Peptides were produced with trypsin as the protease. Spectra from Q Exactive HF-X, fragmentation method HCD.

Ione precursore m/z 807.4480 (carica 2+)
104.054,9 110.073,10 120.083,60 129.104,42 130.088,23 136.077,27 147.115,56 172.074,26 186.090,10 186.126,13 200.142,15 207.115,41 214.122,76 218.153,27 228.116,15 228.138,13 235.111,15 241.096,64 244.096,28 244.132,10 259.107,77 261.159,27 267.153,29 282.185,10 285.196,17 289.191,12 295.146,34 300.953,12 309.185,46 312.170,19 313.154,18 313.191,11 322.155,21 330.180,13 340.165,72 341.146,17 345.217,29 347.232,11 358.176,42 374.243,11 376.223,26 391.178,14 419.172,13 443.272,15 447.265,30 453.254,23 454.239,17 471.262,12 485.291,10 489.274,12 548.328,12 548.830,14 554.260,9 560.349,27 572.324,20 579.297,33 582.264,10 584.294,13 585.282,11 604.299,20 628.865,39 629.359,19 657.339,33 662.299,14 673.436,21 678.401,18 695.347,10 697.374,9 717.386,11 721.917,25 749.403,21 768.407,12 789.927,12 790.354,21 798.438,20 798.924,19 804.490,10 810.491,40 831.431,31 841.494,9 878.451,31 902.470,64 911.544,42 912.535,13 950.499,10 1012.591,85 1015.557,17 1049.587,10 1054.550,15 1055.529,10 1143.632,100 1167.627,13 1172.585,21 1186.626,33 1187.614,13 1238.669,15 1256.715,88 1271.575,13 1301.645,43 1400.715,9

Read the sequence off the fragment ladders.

The precursor ion at m/z 807.4480 carries charge 2+, so its neutral mass is 1612.881 Da.

y fragments, read from the C-terminus, starting with one water and one proton (19.018):
y1 147.115: +128.097 = K
y2 218.153: +71.038 = A
y3 289.191: +71.038 = A
y4 376.223: +87.032 = S
y5 447.265: +71.042 = A
y6 560.349: +113.084 = L/I
y7 673.436: +113.087 = L/I
y8 810.491: +137.055 = H
y9 911.544: +101.053 = T
y10 1012.591: +101.047 = T
y11 1143.632: +131.041 = M
y12 1256.715: +113.083 = L/I
Remaining mass between the last y ion and MH+: 357.17 = a gap, not read here

From a start of one proton (1.007), the b ions read from the N-terminal end:
b2 172.074: +171.067 = a gap (could be G + N, in either order)
b3 259.107: +87.033 = S
b4 358.176: +99.069 = V
b5 471.262: +113.086 = L/I
b ion 1054.550: +583.288 = a gap, not read here
b ion 1167.627: +113.077 = L/I
b ion 1238.669: +71.042 = A

Together the steps give [171.067 Da]SVLMTTHLLASAAK, with each open stretch written as its mass. Any L could be I.

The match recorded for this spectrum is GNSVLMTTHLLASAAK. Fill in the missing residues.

GN weighs 171.064, for the gap of 171.067.
Its calculated mass is 1612.861 Da, and the precursor gives 1612.881.

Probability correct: 0.99
Fragment annotation: 104.05 [imm. M] | 110.07 [imm. H] | 129.10 [y1-H2O] | 130.09 [y1-NH3] | 147.12 [y1] | 172.07 [b2] | 200.14 [y2-H2O] | 218.15 [y2] | 241.10 [b3-H2O] | 259.11 [b3] | 289.19 [y3] | 330.18 [a4] | 340.17 [b4-H2O] | 341.15 [b4-NH3] | 358.18 [b4] | 376.22 [y4] | 447.27 [y5] | 453.25 [b5-H2O] | 454.24 [b5-NH3] | 471.26 [b5] | 560.35 [y6] | 572.32 [y11^2] | 584.29 [b6-H2O] | 585.28 [b6-NH3] | 628.87 [y12^2] | 673.44 [y7] | 678.40 [y13^2] | 721.92 [y14^2] | 798.44 [precursor-H2O^2] | 798.92 [precursor-NH3^2] | 810.49 [y8] | 911.54 [y9] | 1012.59 [y10] | 1054.55 [b10] | 1143.63 [y11] | 1167.63 [b11] | 1238.67 [b12] | 1256.72 [y12]